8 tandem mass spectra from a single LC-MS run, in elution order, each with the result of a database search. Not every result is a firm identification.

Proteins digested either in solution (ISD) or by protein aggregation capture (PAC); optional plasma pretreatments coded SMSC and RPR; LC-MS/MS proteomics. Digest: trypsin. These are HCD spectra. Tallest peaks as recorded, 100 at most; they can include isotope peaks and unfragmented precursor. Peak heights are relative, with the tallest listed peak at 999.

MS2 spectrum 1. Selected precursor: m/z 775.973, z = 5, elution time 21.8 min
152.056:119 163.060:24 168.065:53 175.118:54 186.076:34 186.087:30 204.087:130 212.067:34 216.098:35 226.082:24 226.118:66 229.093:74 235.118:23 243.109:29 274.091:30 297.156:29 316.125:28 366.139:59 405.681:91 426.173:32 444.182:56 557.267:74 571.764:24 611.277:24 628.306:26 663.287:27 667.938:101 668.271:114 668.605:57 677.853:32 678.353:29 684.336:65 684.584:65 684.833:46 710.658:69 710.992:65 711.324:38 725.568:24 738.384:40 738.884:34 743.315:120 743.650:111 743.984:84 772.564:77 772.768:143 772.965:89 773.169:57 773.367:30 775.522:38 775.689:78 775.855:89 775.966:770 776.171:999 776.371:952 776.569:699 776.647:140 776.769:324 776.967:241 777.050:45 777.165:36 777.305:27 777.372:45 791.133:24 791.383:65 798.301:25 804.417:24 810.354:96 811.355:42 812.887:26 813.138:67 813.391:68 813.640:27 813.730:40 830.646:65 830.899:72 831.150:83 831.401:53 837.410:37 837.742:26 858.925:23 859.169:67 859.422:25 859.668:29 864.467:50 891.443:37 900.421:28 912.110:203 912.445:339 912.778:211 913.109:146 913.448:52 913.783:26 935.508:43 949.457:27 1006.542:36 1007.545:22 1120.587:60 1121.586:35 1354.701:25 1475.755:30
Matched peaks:
175.118	y(1) +R
864.467	y(8)
935.508	y(9) +A
1006.542	y(10) +A
1120.587	y(11) +N
1354.701	y(13) +PH
677.853	y(13)++
813.391	y(24)+++
912.110	y(27)+++ +PQA
229.093	b(2) +NN
316.125	b(3) +S
444.182	b(4) +Q
557.267	b(5) +I
628.306	b(6) +A
900.421	b(9) +SGQ
212.067	b(2)-NH3
426.173	b(4)-H2O
611.277	b(6)-NH3
772.564	precursor-NH3^5
775.966	precursor^5
216.098	int(ASG)
226.118	int(AGP)
297.156	int(PQA)
678.353	y(13)++ isotope
772.768	precursor-NH3^5 isotope
772.965	precursor-NH3^5 2nd isotope
773.169	precursor-NH3^5 3rd isotope
776.171	precursor^5 isotope
776.371	precursor^5 2nd isotope
776.569	precursor^5 3rd isotope
813.730	y(24)+++ isotope
912.445	y(27)+++ isotope
912.778	y(27)+++ 2nd isotope
913.109	y(27)+++ 3rd isotope
1007.545	y(10) isotope
1121.586	y(11) isotope
Putative peptide: NNSQIASGQNQPQAAAGSHQLSM[Oxidation]GQPHNAAGPSPHTLR
Probability correct: 0.99
Monoisotopic mass: 3874.8266 Da
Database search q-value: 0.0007

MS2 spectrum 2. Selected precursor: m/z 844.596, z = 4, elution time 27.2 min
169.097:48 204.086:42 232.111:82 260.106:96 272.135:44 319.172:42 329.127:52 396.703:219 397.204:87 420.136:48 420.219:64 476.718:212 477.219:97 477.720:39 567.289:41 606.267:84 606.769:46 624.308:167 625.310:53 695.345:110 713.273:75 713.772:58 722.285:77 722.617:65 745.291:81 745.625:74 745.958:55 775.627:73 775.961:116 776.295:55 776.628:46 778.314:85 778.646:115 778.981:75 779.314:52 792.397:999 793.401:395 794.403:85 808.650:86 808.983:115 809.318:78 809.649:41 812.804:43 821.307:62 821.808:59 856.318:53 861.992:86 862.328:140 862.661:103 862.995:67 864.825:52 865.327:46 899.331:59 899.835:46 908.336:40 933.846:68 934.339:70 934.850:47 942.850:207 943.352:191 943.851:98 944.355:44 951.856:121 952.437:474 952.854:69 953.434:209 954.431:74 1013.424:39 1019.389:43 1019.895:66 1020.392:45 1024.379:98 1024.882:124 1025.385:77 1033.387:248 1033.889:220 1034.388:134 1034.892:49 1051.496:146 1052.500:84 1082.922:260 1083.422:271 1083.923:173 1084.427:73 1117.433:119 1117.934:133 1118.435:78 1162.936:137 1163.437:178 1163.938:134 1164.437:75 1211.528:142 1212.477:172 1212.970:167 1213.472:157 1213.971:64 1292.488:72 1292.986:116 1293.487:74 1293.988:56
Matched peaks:
319.172	y(3) +GSR
420.219	y(4) +T
567.289	y(5) +F
624.308	y(6) +G
695.345	y(7) +A
792.397	y(8) +P
396.703	y(8)++
952.437	y(9) +C[Carbamidomethyl]
476.718	y(9)++
1051.496	y(10) +V
1211.528	y(11) +C[Carbamidomethyl]
606.267	y(11)++
272.135	b(2) +DR
1013.424	b(9)
713.273	b(12)++ +C[Carbamidomethyl]HD
821.307	b(14)++ +SE
864.825	b(15)++ +S
908.336	b(16)++ +S
951.856	b(17)++ +S
1033.387	b(18)++ +Y
1082.922	b(19)++ +V
722.285	b(19)+++
1162.936	b(20)++ +C[Carbamidomethyl]
775.627	b(20)+++
1212.477	b(21)++ +V
808.650	b(21)+++
1292.488	b(22)++ +C[Carbamidomethyl]
861.992	b(22)+++
856.318	b(15)-NH3++
899.331	b(16)-H2O++
942.850	b(17)-H2O++
1024.379	b(18)-H2O++
169.097	int(PA)
232.111	int(VC[Carbamidomethyl]-CO)
260.106	int(VC[Carbamidomethyl])
329.127	int(C[Carbamidomethyl]PA)
420.136	int(C[Carbamidomethyl]VC[Carbamidomethyl])
397.204	y(8)++ isotope
477.219	y(9)++ isotope
477.720	y(9)++ 2nd isotope
606.769	y(11)++ isotope
625.310	y(6) isotope
713.772	b(12)++ isotope
722.617	b(19)+++ isotope
775.961	b(20)+++ isotope
776.295	b(20)+++ 2nd isotope
776.628	b(20)+++ 3rd isotope
793.401	y(8) isotope
794.403	y(8) 2nd isotope
808.983	b(21)+++ isotope
809.318	b(21)+++ 2nd isotope
809.649	b(21)+++ 3rd isotope
821.808	b(14)++ isotope
862.328	b(22)+++ isotope
862.661	b(22)+++ 2nd isotope
862.995	b(22)+++ 3rd isotope
865.327	b(15)++ isotope
899.835	b(16)-H2O++ isotope
943.352	b(17)-H2O++ isotope
943.851	b(17)-H2O++ 2nd isotope
944.355	b(17)-H2O++ 3rd isotope
953.434	y(9) isotope
954.431	y(9) 2nd isotope
1024.882	b(18)-H2O++ isotope
1025.385	b(18)-H2O++ 2nd isotope
1033.889	b(18)++ isotope
1034.388	b(18)++ 2nd isotope
1034.892	b(18)++ 3rd isotope
1052.500	y(10) isotope
1083.422	b(19)++ isotope
1083.923	b(19)++ 2nd isotope
1084.427	b(19)++ 3rd isotope
1163.437	b(20)++ isotope
1163.938	b(20)++ 2nd isotope
1164.437	b(20)++ 3rd isotope
1212.970	b(21)++ isotope
1213.472	b(21)++ 2nd isotope
1213.971	b(21)++ 3rd isotope
1292.986	b(22)++ isotope
1293.487	b(22)++ 2nd isotope
1293.988	b(22)++ 3rd isotope
Putative peptide: DRPC[Carbamidomethyl]QNGGQC[Carbamidomethyl]HDSESSSYVC[Carbamidomethyl]VC[Carbamidomethyl]PAGFTGSR
Probability correct: 0.99
Monoisotopic mass: 3374.3557 Da
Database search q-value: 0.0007

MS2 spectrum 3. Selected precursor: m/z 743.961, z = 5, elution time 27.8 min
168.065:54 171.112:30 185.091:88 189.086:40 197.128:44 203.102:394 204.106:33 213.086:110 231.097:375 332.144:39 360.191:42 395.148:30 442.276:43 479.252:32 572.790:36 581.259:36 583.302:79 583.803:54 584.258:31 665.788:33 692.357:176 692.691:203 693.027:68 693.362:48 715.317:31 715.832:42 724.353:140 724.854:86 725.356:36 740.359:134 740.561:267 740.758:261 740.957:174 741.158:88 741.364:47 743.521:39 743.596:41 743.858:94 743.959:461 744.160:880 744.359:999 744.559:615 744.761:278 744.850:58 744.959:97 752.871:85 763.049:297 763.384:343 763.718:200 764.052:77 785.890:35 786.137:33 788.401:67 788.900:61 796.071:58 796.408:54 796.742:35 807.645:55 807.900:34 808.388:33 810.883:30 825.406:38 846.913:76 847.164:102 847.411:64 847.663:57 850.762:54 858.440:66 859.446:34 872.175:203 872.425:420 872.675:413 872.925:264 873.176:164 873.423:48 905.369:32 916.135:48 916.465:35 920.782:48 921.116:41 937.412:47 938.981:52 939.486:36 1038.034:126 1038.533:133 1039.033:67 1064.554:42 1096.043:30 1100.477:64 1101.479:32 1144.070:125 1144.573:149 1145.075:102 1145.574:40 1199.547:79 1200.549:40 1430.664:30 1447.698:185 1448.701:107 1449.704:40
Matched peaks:
442.276	y(4)
858.440	y(8)
1447.698	y(14)
724.353	y(14)++
788.401	y(15)++ +K
938.981	y(18)++ +STI
1038.034	y(20)++ +PT
692.357	y(20)+++
1144.070	y(22)++ +PD
763.049	y(22)+++
796.071	y(23)+++ +V
231.097	b(2) +TE
332.144	b(3) +T
584.258	b(11)++
665.788	b(12)++ +Y
715.317	b(13)++ +V
808.388	b(23)+++
1430.664	y(14)-NH3
213.086	b(2)-H2O
203.102	a(2)
740.359	precursor-H2O^5
740.561	precursor-NH3^5
743.959	precursor^5
171.112	int(GI)
185.091	int(SP)
189.086	int(TS)
197.128	int(PV)
360.191	int(PVY)
395.148	int(PHC[Carbamidomethyl])
204.106	a(2) isotope
692.691	y(20)+++ isotope
693.027	y(20)+++ 2nd isotope
693.362	y(20)+++ 3rd isotope
724.854	y(14)++ isotope
725.356	y(14)++ 2nd isotope
740.758	precursor-NH3^5 isotope
740.957	precursor-NH3^5 2nd isotope
741.158	precursor-NH3^5 3rd isotope
744.160	precursor^5 isotope
744.359	precursor^5 2nd isotope
744.559	precursor^5 3rd isotope
763.384	y(22)+++ isotope
763.718	y(22)+++ 2nd isotope
764.052	y(22)+++ 3rd isotope
788.900	y(15)++ isotope
796.408	y(23)+++ isotope
796.742	y(23)+++ 2nd isotope
859.446	y(8) isotope
939.486	y(18)++ isotope
1038.533	y(20)++ isotope
1039.033	y(20)++ 2nd isotope
1144.573	y(22)++ isotope
1145.075	y(22)++ 2nd isotope
1145.574	y(22)++ 3rd isotope
1448.701	y(14) isotope
1449.704	y(14) 2nd isotope
Putative peptide: TETSASPHC[Carbamidomethyl]PVYVPDPTSTIKPGPNSHNSNTPGIR
Probability correct: 0.90
Monoisotopic mass: 3714.7696 Da
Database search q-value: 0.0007

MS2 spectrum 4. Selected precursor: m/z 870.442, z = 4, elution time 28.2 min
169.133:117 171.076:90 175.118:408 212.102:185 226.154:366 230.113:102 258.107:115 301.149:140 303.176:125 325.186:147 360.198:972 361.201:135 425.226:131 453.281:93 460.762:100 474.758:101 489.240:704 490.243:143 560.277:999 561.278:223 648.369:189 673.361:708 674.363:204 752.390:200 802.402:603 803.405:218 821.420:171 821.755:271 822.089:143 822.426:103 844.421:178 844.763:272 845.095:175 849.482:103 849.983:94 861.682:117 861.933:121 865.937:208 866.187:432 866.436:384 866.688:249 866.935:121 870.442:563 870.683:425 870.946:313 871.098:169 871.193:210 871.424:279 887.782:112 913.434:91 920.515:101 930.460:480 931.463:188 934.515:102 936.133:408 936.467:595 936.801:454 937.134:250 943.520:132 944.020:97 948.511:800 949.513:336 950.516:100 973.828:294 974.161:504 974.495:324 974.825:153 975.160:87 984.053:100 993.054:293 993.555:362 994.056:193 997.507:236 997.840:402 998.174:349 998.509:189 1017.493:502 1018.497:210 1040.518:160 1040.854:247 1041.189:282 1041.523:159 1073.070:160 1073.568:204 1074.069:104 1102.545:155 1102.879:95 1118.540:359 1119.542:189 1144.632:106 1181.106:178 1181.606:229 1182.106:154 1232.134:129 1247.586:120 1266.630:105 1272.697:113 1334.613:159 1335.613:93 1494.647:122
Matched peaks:
175.118	y(1) +R
303.176	y(2) +Q
360.198	y(3) +G
489.240	y(4) +E
560.277	y(5) +A
673.361	y(6) +L
802.402	y(7) +E
930.460	y(8) +Q
1017.493	y(9) +S
1118.540	y(10) +T
1247.586	y(11) +E
1334.613	y(12) +S
1494.647	y(13) +C[Carbamidomethyl]
844.421	y(23)+++
230.113	b(3) +ASA
301.149	b(4) +A
752.390	b(8)
425.226	b(9)++ +P
948.511	b(10) +V
474.758	b(10)++
1144.632	b(12) +PV
1272.697	b(13) +Q
849.482	b(17)++
943.520	b(19)++ +TS
993.054	b(20)++ +V
1073.070	b(21)++ +C[Carbamidomethyl]
1181.106	b(23)++ +SE
821.420	b(24)+++ +T
936.133	b(27)+++ +SQE
973.828	b(28)+++ +L
997.507	b(29)+++ +A
1040.518	b(30)+++ +E
913.434	y(8)-NH3
212.102	b(3)-H2O
934.515	b(19)-H2O++
984.053	b(20)-H2O++
920.515	a(10)
865.937	precursor-H2O++++
866.187	precursor-NH3++++
870.442	precursor++++
226.154	int(PK)
258.107	int(QE)
325.186	int(PVQ)
453.281	int(PVQK)
648.369	int(PKPEPV)
361.201	y(3) isotope
490.243	y(4) isotope
561.278	y(5) isotope
674.363	y(6) isotope
803.405	y(7) isotope
821.755	b(24)+++ isotope
822.089	b(24)+++ 2nd isotope
822.426	b(24)+++ 3rd isotope
844.763	y(23)+++ isotope
845.095	y(23)+++ 2nd isotope
849.983	b(17)++ isotope
866.436	precursor-NH3++++ isotope
866.688	precursor-NH3++++ 2nd isotope
866.935	precursor-NH3++++ 3rd isotope
931.463	y(8) isotope
936.467	b(27)+++ isotope
936.801	b(27)+++ 2nd isotope
937.134	b(27)+++ 3rd isotope
944.020	b(19)++ isotope
949.513	b(10) isotope
950.516	b(10) 2nd isotope
974.161	b(28)+++ isotope
974.495	b(28)+++ 2nd isotope
974.825	b(28)+++ 3rd isotope
993.555	b(20)++ isotope
994.056	b(20)++ 2nd isotope
997.840	b(29)+++ isotope
998.174	b(29)+++ 2nd isotope
998.509	b(29)+++ 3rd isotope
1018.497	y(9) isotope
1040.854	b(30)+++ isotope
1041.189	b(30)+++ 2nd isotope
1041.523	b(30)+++ 3rd isotope
1073.568	b(21)++ isotope
1074.069	b(21)++ 2nd isotope
1119.542	y(10) isotope
1181.606	b(23)++ isotope
1182.106	b(23)++ 2nd isotope
1335.613	y(12) isotope
Putative peptide: ASAAPKPEPVPVQKPTVTSVC[Carbamidomethyl]SETSQELAEGQR
Probability correct: 0.99
Monoisotopic mass: 3477.7410 Da
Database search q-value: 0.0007

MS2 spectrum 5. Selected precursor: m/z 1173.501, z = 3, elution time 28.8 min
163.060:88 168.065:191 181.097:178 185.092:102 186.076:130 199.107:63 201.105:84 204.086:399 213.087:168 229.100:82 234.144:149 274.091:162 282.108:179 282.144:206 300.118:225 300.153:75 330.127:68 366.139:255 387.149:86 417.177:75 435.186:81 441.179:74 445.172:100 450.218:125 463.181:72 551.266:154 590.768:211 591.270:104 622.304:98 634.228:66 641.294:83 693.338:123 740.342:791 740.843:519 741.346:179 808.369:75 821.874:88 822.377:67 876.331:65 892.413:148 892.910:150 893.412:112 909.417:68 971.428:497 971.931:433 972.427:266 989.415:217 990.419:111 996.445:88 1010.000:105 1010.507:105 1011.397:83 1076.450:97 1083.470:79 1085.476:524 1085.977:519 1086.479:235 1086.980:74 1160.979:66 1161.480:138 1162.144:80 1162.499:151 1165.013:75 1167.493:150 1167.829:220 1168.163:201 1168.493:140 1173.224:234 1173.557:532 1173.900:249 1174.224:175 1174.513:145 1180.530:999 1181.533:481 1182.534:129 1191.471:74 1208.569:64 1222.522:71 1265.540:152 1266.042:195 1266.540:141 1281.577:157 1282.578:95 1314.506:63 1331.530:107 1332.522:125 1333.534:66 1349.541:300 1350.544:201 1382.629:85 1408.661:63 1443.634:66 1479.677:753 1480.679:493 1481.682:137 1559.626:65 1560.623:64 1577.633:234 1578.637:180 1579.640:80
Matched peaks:
234.144	y(2) +SK
450.218	y(4) +SE
551.266	y(5) +T
622.304	y(6) +A
693.338	y(7) +A
808.369	y(8) +D
909.417	y(9) +T
996.445	y(10) +S
1083.470	y(11) +S
1180.530	y(12) +P
590.768	y(12)++
1281.577	y(13) +T
641.294	y(13)++
1382.629	y(14) +T
1479.677	y(15) +P
740.342	y(15)++
821.874	y(16)++ +Y
971.428	y(19)++ +PDS
1085.476	y(21)++ +PM
1265.540	y(25)++
634.228	b(6)
876.331	b(8) +QN
989.415	b(9) +L
1076.450	b(10) +S
1191.471	b(11) +D
1349.541	b(13) +GT
1577.633	b(15) +PM
1331.530	b(13)-H2O
1332.522	b(13)-NH3
1559.626	b(15)-H2O
1167.493	precursor-H2O+++
181.097	int(TP-H2O)
185.092	int(PS)
199.107	int(TP)
201.105	int(PM-CO)
213.087	int(PD)
229.100	int(PM)
282.108	int(PDS-H2O)
282.144	int(PTT-H2O)
300.118	int(PDS)
300.153	int(PTT)
441.179	int(PMPD)
463.181	int(PDSY)
591.270	y(12)++ isotope
740.843	y(15)++ isotope
741.346	y(15)++ 2nd isotope
822.377	y(16)++ isotope
971.931	y(19)++ isotope
972.427	y(19)++ 2nd isotope
990.419	b(9) isotope
1085.977	y(21)++ isotope
1086.479	y(21)++ 2nd isotope
1086.980	y(21)++ 3rd isotope
1167.829	precursor-H2O+++ isotope
1168.163	precursor-H2O+++ 2nd isotope
1168.493	precursor-H2O+++ 3rd isotope
1181.533	y(12) isotope
1182.534	y(12) 2nd isotope
1266.042	y(25)++ isotope
1266.540	y(25)++ 2nd isotope
1282.578	y(13) isotope
1333.534	b(13)-NH3 isotope
1350.544	b(13) isotope
1480.679	y(15) isotope
1481.682	y(15) 2nd isotope
1560.623	b(15)-H2O isotope
1578.637	b(15) isotope
1579.640	b(15) 2nd isotope
Putative peptide: SNDSTEQNLSDGTPMPDSYPTTPSSTDAATSESK
Probability correct: 0.99
Monoisotopic mass: 3517.4798 Da
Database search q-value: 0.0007

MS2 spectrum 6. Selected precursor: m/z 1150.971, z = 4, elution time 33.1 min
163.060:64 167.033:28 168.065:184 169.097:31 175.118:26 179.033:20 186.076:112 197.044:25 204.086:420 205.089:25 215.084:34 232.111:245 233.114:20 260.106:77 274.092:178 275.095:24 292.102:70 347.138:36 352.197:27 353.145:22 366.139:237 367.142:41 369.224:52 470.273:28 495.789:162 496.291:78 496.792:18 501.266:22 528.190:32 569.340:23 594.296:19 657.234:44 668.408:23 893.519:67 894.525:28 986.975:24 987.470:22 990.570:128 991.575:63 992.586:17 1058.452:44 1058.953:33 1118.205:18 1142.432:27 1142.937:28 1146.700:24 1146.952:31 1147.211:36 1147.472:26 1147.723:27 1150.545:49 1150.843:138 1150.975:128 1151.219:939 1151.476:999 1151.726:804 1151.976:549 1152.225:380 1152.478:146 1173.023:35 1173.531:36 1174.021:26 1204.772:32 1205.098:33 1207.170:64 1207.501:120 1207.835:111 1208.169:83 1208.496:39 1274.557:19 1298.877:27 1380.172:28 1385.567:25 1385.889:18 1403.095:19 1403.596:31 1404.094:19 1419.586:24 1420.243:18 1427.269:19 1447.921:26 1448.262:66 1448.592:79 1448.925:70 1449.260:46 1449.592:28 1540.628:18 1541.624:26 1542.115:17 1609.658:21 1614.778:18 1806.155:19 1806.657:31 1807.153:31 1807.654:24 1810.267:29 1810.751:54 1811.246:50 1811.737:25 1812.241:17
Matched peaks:
175.118	y(1) +R
369.224	y(3) +PP
470.273	y(4) +T
569.340	y(5) +V
668.408	y(6) +V
893.519	y(8) +PQ
990.570	y(9) +P
495.789	y(9)++
1614.778	y(14)
986.975	y(17)++ +RSD
1173.023	y(20)++ +C[Carbamidomethyl]PD
1403.095	y(24)++
1540.628	y(26)++ +C[Carbamidomethyl]D
1207.170	y(31)+++
1447.921	y(37)+++
260.106	b(2) +C[Carbamidomethyl]V
347.138	b(3) +S
1806.155	b(30)++
352.197	y(3)-NH3
232.111	a(2)
1150.975	precursor++++
233.114	a(2) isotope
496.291	y(9)++ isotope
496.792	y(9)++ 2nd isotope
894.525	y(8) isotope
987.470	y(17)++ isotope
991.575	y(9) isotope
992.586	y(9) 2nd isotope
1173.531	y(20)++ isotope
1207.501	y(31)+++ isotope
1207.835	y(31)+++ 2nd isotope
1208.169	y(31)+++ 3rd isotope
1403.596	y(24)++ isotope
1404.094	y(24)++ 2nd isotope
1448.262	y(37)+++ isotope
1448.592	y(37)+++ 2nd isotope
1448.925	y(37)+++ 3rd isotope
1806.657	b(30)++ isotope
1807.153	b(30)++ 2nd isotope
1807.654	b(30)++ 3rd isotope
Putative peptide: C[Carbamidomethyl]VSTNM[Oxidation]C[Carbamidomethyl]IPASFHC[Carbamidomethyl]DEESDC[Carbamidomethyl]PDRSDEFGC[Carbamidomethyl]MPPQVVTPPR
Probability correct: 0.90
Monoisotopic mass: 4599.8626 Da
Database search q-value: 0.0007

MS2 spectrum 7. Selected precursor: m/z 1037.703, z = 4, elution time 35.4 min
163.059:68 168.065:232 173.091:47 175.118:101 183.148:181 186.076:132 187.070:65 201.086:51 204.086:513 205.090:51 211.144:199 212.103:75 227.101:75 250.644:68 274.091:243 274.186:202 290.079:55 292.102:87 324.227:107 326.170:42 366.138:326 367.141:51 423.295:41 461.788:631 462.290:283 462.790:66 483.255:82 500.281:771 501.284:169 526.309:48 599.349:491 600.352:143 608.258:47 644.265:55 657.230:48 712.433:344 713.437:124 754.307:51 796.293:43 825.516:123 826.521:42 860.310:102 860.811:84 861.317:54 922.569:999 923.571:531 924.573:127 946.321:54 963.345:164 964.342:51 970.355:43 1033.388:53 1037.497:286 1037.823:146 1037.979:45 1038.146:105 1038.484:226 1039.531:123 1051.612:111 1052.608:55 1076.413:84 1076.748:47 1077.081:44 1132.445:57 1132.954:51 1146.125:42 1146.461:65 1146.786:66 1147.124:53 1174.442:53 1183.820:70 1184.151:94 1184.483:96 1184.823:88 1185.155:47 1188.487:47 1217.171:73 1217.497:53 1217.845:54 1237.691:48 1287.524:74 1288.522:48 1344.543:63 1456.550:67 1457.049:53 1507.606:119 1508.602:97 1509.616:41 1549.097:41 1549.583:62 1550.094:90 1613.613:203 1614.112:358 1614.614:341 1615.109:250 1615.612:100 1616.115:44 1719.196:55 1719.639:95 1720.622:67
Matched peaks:
175.118	y(1) +R
274.186	y(2) +V
500.281	y(4) +PE
250.644	y(4)++
599.349	y(5) +V
712.433	y(6) +I
825.516	y(7) +L
922.569	y(8) +P
461.788	y(8)++
1051.612	y(9) +E
526.309	y(9)++
201.086	b(2) +AE
963.345	b(9)
1174.442	b(11) +PN
1287.524	b(12) +L
1344.543	b(13) +G
1507.606	b(14) +Y
1549.097	b(27)++
1613.613	b(28)++ +E
483.255	y(4)-NH3
946.321	b(9)-NH3
173.091	a(2)
183.148	int(PL-CO)
187.070	int(EG)
211.144	int(PL)
212.103	int(NP)
227.101	int(EP)
290.079	int(C[Carbamidomethyl]E)
324.227	int(PLI)
326.170	int(VPE)
423.295	int(PLIV)
608.258	int(PC[Carbamidomethyl]NHV)
462.290	y(8)++ isotope
462.790	y(8)++ 2nd isotope
501.284	y(4) isotope
600.352	y(5) isotope
713.437	y(6) isotope
826.521	y(7) isotope
923.571	y(8) isotope
924.573	y(8) 2nd isotope
964.342	b(9) isotope
1052.608	y(9) isotope
1288.522	b(12) isotope
1508.602	b(14) isotope
1509.616	b(14) 2nd isotope
1614.112	b(28)++ isotope
1614.614	b(28)++ 2nd isotope
1615.109	b(28)++ 3rd isotope
Putative peptide: AEGQSC[Carbamidomethyl]ESNPNLGYPC[Carbamidomethyl]NHVM[Oxidation]LSC[Carbamidomethyl]C[Carbamidomethyl]EGEEPLIVPEVR
Probability correct: 0.99
Monoisotopic mass: 4146.7850 Da
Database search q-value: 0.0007

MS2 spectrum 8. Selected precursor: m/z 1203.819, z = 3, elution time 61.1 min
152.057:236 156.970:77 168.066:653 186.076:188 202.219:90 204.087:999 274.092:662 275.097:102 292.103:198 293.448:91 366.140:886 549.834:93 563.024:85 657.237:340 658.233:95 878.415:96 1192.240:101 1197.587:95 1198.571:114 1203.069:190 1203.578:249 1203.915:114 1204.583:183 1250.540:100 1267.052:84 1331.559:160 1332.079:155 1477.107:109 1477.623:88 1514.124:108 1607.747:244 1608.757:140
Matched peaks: none made
Putative peptide: none found